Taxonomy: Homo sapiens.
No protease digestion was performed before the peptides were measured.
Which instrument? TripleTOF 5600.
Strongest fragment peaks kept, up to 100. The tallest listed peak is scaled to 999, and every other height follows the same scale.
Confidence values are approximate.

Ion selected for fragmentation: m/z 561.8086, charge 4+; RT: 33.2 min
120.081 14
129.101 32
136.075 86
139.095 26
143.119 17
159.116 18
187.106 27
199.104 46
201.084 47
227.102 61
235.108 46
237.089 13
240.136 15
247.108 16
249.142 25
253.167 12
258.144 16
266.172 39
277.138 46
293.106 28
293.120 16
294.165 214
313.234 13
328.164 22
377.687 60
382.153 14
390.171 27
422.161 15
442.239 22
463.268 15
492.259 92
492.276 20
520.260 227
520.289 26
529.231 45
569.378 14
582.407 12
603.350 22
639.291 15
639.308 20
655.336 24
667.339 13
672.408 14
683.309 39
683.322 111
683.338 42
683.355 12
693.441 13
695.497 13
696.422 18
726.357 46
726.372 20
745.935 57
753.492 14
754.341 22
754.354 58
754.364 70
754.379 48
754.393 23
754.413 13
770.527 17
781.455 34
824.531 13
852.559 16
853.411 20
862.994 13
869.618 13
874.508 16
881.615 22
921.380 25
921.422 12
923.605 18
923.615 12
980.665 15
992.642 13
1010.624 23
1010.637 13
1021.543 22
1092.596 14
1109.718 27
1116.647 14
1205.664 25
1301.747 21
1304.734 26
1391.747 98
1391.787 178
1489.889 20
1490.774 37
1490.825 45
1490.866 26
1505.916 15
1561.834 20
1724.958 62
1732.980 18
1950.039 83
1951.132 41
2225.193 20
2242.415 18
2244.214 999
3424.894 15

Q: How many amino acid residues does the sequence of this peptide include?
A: 19 amino acid residues.

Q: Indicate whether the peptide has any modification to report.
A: No reportable modification.

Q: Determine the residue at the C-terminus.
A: A (alanine).

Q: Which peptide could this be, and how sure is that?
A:
1. RHPEYAVSVLLRLAKEYEA (confidence 99%)

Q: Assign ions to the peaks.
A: {"imm(Y)": 136.075, "b3-H2O²⁺": 187.106, "y2-H2O": 201.084, "internal AVS-H2O": 240.136, "internal AVS": 258.144, "a2": 266.172, "b2-NH3": 277.138, "b2": 294.165, "b6²⁺": 377.687, "y3": 382.153, "internal PEY": 390.171, "internal EYE": 422.161, "a4": 492.259, "b4": 520.260, "y10²⁺": 603.350, "y5": 639.291, "a5": 655.336, "b5": 683.322, "y12²⁺": 696.422, "a6": 726.372, "y13²⁺": 745.935, "b6": 754.364, "y14²⁺": 781.455, "b7": 853.411, "y15²⁺": 862.994, "b9-H2O": 1021.543, "y9": 1092.596, "y10": 1205.664, "y11": 1304.734, "y12": 1391.787, "y13": 1490.866, "y14": 1561.834, "y15": 1724.958, "precursor": 2244.214}

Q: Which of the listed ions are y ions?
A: y3, y5, y9, y10, y11, y12, y13, y14 and y15.

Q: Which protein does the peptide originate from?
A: Albumin (ALB, P02769, Bos taurus), residues 360 to 378.

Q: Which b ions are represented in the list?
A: b2, b4, b5, b6 and b7.

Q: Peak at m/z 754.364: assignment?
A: mz=754.364; ion=b6; description=the first 6 residues (RHPEYA), charge 1+